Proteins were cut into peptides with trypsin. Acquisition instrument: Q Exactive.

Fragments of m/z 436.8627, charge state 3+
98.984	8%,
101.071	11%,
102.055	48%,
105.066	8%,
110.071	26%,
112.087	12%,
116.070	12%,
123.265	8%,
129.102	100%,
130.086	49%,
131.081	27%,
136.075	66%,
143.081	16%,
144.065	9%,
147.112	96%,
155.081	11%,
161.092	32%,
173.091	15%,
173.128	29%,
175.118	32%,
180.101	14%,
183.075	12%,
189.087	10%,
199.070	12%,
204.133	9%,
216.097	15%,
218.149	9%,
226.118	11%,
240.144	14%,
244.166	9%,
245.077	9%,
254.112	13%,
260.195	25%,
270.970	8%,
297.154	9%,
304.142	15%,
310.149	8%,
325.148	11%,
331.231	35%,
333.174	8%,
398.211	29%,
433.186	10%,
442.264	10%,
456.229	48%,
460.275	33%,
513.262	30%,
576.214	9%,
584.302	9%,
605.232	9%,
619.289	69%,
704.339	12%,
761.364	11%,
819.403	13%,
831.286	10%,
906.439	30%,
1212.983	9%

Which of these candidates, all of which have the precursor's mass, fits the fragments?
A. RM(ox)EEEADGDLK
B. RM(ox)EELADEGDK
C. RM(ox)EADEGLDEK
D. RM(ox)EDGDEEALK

D: RM(ox)EDGDEEALK. Matching b and y ions: 4 for A, 3 for B, 3 for C and 9 for D.

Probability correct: 99%
Annotated peaks: 102.055 Imm-E; 112.087 Imm-R-NH3; 129.102 y1-H2O; 130.086 y1-NH3; 147.112 y1; 240.144 b2-CH4SO; 260.195 y2; 304.142 b2; 331.231 y3; 433.186 b3; 442.264 y4-H2O; 460.275 y4; 605.232 b5; 704.339 y6; 761.364 y7; 831.286 b7-H2O